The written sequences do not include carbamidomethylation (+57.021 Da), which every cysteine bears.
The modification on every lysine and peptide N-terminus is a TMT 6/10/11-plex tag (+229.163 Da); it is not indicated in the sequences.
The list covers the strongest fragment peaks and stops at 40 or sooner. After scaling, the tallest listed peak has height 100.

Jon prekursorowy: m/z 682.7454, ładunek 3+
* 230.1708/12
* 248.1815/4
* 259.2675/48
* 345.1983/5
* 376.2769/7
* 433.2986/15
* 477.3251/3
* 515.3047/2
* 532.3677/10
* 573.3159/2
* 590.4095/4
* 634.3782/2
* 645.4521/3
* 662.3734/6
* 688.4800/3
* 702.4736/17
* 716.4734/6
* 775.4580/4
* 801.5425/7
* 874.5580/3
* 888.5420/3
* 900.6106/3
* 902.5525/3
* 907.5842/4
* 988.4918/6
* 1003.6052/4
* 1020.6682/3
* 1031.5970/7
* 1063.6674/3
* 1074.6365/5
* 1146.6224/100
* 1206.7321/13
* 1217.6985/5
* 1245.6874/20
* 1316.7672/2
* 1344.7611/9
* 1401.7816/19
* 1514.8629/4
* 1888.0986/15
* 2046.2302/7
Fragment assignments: 230.1708 [intact tag], 376.2769 [y_1], 433.2986 [y_2], 532.3677 [y_3], 645.4521 [y_4], 688.4800 [a_2], 702.4736 [y_5], 716.4734 [b_2], 801.5425 [y_6], 874.5580 [a_3], 900.6106 [y_7], 902.5525 [b_3], 1003.6052 [a_4], 1031.5970 [b_4], 1146.6224 [b_5], 1217.6985 [a_6], 1245.6874 [b_6], 1316.7672 [a_7], 1344.7611 [b_7], 1401.7816 [b_8], 1514.8629 [b_9], 2046.2302 [parent]
Assignment: KEWEDVVGLVGK
Match probability: 99%
Could also be: none close
Modifications: only the fixed ones; Calculated mass: 2045.2130 Da; Precursor error: +0.7 ppm; Share of listed intensity explained: 67%; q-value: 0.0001; Species: Bacillus subtilis; Precursor neutral mass: 2045.214 Da

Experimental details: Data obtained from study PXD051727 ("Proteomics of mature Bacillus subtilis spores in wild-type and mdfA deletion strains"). The sample was obtained from Bacillus subtilis PY79. Sample conditions: strain: PY79; material: mature spores; extract: high pH reversed-phase peptide fraction; fraction: 6. Enzymatic digestion was performed using trypsin. The peptides were measured on Orbitrap Fusion.